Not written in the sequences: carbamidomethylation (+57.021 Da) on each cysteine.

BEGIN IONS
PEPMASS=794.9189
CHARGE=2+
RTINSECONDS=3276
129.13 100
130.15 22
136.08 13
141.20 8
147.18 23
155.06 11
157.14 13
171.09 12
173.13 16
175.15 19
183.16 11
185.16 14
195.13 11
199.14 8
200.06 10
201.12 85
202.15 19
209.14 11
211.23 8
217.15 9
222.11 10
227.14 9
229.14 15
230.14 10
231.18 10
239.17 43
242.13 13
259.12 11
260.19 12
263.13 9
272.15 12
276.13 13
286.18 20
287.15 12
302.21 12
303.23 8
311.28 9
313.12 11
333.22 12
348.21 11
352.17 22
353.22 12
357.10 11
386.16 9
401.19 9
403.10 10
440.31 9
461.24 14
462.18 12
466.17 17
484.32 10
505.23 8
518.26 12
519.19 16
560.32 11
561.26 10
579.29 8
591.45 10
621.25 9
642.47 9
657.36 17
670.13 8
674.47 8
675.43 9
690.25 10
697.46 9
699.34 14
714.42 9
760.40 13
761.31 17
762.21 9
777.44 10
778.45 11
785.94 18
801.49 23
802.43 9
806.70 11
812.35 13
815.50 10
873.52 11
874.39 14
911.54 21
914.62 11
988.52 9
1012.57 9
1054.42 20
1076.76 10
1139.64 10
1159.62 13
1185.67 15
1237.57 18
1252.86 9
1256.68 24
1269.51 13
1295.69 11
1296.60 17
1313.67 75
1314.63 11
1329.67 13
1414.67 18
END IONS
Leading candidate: FKGPFTDVVTTNLK plus a sodium ion in place of a proton (+21.982 Da), site not determined
Est. probability: 90%
Protein: Vesicle-associated membrane protein-associated protein A (VAPA, Q9P0L0); Location: 25-38; Protein's organism: Homo sapiens
Peaks accounted for: 129.13 -> y1-18; 147.18 -> y1; 242.13 -> y2-18; 259.12 -> b2-17; 260.19 -> y2; 276.13 -> b2; 333.22 -> b3; 560.32 -> b5-17; 657.36 -> y12^2+ or y6-18; 675.43 -> y6; 785.94 -> precursor-18^2+; 815.50 -> b7; 911.54 -> y8; 914.62 -> b8; 1012.57 -> y9; 1159.62 -> y10; 1256.68 -> y11; 1313.67 -> y12; 1314.63 -> y12 isotope; 1329.67 -> b12

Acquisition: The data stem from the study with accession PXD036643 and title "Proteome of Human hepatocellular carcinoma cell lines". The analysed material came from Homo sapiens. The sample: run type: fraction series; strain: HCCLM3; material: cultured cells; health: hepatocellular carcinoma; medium: DMEM with 10% fetal bovine serum; extract: whole-cell lysate tryptic peptides, high-pH reversed-phase fractionated; fraction: 1. The peptides result from digestion with trypsin. The instrument in this experiment was Q Exactive HF; ions were fragmented by HCD. MS2 resolution: low (0.5 m/z tolerance).